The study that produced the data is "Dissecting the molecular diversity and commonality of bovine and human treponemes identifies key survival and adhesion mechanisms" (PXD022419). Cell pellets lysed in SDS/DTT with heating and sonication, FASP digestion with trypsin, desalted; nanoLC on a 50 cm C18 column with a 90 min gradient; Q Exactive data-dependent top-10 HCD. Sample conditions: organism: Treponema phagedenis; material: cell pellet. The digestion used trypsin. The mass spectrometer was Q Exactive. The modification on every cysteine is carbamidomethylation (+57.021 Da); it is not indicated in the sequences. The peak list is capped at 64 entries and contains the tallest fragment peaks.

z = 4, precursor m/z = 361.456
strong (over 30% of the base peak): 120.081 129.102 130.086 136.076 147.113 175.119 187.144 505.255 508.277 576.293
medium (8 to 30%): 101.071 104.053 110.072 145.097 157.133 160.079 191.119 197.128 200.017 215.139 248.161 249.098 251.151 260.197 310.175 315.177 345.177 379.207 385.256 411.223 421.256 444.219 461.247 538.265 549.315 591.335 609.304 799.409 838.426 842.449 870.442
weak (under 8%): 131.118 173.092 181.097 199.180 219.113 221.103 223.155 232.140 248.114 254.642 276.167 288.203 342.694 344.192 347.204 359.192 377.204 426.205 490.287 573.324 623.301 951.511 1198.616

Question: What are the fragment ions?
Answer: 147.113 -> y1 +K | 310.175 -> y2 +Y | 411.223 -> y3 +T | 508.277 -> y4 +P | 254.642 -> y4^2 | 623.301 -> y5 +D | 838.426 -> y7 +SK | 951.511 -> y8 +I | 129.102 -> y1-H2O | 130.086 -> y1-NH3 | 1198.616 -> y10-H2O | 199.180 -> a2 | 379.207 -> internal IQH | 101.071 -> immonium Q | 110.072 -> immonium H | 136.076 -> immonium Y

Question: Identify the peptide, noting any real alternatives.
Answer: IIQHISKDPTYK
Posterior probability: 99%

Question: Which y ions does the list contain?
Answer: y1, y2, y3, y4, y5, y7 and y8.

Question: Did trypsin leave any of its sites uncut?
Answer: The chain stayed uncut after K7, which makes 1.

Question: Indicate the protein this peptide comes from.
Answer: Uncharacterized protein (FUT82_11700, A0A0B7GUJ0, Treponema phagedenis), residues 252 to 263.